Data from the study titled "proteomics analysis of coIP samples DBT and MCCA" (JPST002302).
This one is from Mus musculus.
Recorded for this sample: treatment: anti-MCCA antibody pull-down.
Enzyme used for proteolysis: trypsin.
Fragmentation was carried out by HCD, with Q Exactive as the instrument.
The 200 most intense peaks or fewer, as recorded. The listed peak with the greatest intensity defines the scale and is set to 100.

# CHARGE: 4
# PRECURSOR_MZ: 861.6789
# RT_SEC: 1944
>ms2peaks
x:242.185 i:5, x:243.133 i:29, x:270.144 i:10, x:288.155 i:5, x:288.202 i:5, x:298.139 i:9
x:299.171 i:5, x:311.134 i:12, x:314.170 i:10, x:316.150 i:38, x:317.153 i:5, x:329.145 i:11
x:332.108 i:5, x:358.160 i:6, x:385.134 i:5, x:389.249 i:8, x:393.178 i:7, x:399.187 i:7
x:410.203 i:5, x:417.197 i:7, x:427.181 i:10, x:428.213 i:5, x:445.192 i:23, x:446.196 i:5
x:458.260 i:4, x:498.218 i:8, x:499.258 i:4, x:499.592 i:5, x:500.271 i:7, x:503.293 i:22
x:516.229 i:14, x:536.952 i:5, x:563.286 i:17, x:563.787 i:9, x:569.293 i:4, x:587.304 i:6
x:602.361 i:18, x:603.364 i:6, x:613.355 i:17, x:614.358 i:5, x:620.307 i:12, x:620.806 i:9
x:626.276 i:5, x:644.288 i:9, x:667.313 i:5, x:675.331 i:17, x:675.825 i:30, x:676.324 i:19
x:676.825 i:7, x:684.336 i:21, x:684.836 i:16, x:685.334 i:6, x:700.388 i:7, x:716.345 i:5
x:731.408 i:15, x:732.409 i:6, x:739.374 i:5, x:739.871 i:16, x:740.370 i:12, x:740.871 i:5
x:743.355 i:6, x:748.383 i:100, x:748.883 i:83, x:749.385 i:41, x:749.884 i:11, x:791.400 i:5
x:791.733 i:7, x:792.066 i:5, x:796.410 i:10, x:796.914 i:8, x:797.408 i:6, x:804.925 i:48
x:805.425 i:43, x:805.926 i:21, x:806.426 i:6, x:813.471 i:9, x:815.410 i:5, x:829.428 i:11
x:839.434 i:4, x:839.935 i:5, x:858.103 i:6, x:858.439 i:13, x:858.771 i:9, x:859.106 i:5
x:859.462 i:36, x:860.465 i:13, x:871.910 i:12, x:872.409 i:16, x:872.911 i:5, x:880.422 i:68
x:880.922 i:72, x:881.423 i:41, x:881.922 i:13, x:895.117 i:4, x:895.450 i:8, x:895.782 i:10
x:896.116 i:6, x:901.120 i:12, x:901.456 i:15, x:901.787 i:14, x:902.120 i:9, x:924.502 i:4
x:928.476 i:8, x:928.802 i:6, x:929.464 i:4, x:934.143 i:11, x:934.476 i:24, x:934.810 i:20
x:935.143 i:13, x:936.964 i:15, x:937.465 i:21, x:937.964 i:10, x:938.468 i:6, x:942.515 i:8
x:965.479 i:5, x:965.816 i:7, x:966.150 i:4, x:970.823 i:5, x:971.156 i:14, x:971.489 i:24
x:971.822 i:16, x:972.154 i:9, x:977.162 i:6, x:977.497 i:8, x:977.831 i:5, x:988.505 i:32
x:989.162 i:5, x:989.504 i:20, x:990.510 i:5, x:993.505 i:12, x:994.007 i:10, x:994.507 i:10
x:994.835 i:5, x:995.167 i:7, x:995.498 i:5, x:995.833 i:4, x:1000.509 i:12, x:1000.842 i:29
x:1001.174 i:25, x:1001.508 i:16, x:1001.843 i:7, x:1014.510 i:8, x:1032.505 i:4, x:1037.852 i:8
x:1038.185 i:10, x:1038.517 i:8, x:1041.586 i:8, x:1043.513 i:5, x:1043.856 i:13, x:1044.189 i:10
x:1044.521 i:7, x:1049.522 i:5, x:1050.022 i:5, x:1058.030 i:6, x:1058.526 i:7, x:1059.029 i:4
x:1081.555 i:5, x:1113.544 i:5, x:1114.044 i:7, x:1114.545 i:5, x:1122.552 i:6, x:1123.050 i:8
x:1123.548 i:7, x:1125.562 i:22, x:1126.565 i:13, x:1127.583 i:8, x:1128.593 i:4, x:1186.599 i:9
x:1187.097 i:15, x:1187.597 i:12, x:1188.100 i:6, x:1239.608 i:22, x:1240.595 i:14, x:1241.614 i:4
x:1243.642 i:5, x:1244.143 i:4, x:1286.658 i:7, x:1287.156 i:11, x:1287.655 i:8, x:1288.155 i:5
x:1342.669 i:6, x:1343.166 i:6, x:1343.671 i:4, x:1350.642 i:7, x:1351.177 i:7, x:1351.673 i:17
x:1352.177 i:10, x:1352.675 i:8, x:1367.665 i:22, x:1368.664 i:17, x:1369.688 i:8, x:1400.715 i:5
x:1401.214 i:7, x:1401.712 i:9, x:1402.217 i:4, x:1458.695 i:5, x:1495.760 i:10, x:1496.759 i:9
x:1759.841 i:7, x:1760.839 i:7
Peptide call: SDLEAQVESLKEELLC[Trioxidation]LKQNHEQEVNTLR
ID confidence: 90%
Elemental formula: C143H239N41O55S; Monoisotopic mass: 3442.6886 Da; Error: -0.6 ppm; Matched intensity: 83%; Protein match: Keratin, type I cuticular Ha3-I (Krt33a, Q8K0Y2); Protein positions: 174-202; Taxon: Mus musculus
Labelled peaks: int LK 242.185, int LE 243.133, a3 288.155, y2 288.202, b3-H2O 298.139, int AQV 299.171, int EAQ-H2O 311.134, int LEA 314.170, b3 316.150, b3 isotope 317.153, int EAQ 329.145, int DLE 358.160, y3 389.249, int C[Trioxidation]LK 393.178, a4 417.197, b4-H2O 427.181, int EAQV 428.213, b4 445.192, b4 isotope 446.196, int ESLK 458.260, b5-H2O 498.218, y12^3 499.258, y12^3 isotope 499.592, int LKEE 500.271, y4 503.293, b5 516.229, y13^3 536.952, y9^2 563.286, y9^2 isotope 563.787, y5 602.361, y5 isotope 603.364, y10^2 620.307, y10^2 isotope 620.806, b6-H2O 626.276, b6 644.288, y11-H2O^2 675.331, y11-NH3^2 675.825, y11-NH3^2 isotope 676.324, y11-NH3^2 2nd isotope 676.825, y11^2 684.336, y11^2 isotope 684.836, y11^2 2nd isotope 685.334, y6 731.408, y6 isotope 732.409, y12-H2O^2 739.374, y12-NH3^2 739.871, y12-NH3^2 isotope 740.370, y12-NH3^2 2nd isotope 740.871, b7 743.355, y12^2 748.383, y12^2 isotope 748.883, y12^2 2nd isotope 749.385, y12^2 3rd isotope 749.884, y19^3 791.400, y19^3 isotope 791.733, y19^3 2nd isotope 792.066, y13-NH3^2 796.410, y13-NH3^2 isotope 796.914, y13-NH3^2 2nd isotope 797.408, y13^2 804.925, y13^2 isotope 805.425, y13^2 2nd isotope 805.926, y13^2 3rd isotope 806.426, y21^3 858.103, y21^3 isotope 858.439, y21^3 2nd isotope 858.771, y21^3 3rd isotope 859.106, y7 859.462, y7 isotope 860.465, y14-NH3^2 871.910, y14-NH3^2 isotope 872.409, y14-NH3^2 2nd isotope 872.911, y14^2 880.422, y14^2 isotope 880.922, y14^2 2nd isotope 881.423, y14^2 3rd isotope 881.922, y22^3 901.120, y22^3 isotope 901.456, y22^3 2nd isotope 901.787, y22^3 3rd isotope 902.120, y23^3 934.143, y23^3 isotope 934.476, y23^3 2nd isotope 934.810, y23^3 3rd isotope 935.143, y15^2 936.964, y15^2 isotope 937.465, y15^2 2nd isotope 937.964, y15^2 3rd isotope 938.468, y8 988.505, y8 isotope 989.504, y8 2nd isotope 990.510, y16^2 993.505, y16^2 isotope 994.007, y16^2 2nd isotope 994.507, y25^3 1000.509, y25^3 isotope 1000.842, y25^3 2nd isotope 1001.174, y25^3 3rd isotope 1001.508, y26^3 1043.513, y26^3 isotope 1043.856, y26^3 2nd isotope 1044.189, y26^3 3rd isotope 1044.521, y17-NH3^2 1049.522, y17-NH3^2 isotope 1050.022, y17^2 1058.030, y17^2 isotope 1058.526, y17^2 2nd isotope 1059.029, y18-H2O^2 1113.544, y18-H2O^2 isotope 1114.044, y18-H2O^2 2nd isotope 1114.545, y18^2 1122.552, y18^2 isotope 1123.050, y18^2 2nd isotope 1123.548, y9 1125.562, y9 isotope 1126.565, y19^2 1186.599, y19^2 isotope 1187.097, y19^2 2nd isotope 1187.597, y19^2 3rd isotope 1188.100, y10 1239.608, y21^2 1286.658, y21^2 isotope 1287.156, y21^2 2nd isotope 1287.655, y21^2 3rd isotope 1288.155, y22-NH3^2 1342.669, y22-NH3^2 isotope 1343.166, y22-NH3^2 2nd isotope 1343.671, y11-NH3 1350.642, y22^2 1351.177, y22^2 isotope 1351.673, y22^2 2nd isotope 1352.177, y22^2 3rd isotope 1352.675, y11 1367.665, y11 isotope 1368.664, y23^2 1400.715, y23^2 isotope 1401.214, y23^2 2nd isotope 1401.712, y23^2 3rd isotope 1402.217, b13 1458.695, y12 1495.760, y12 isotope 1496.759, y14 1759.841, y14 isotope 1760.839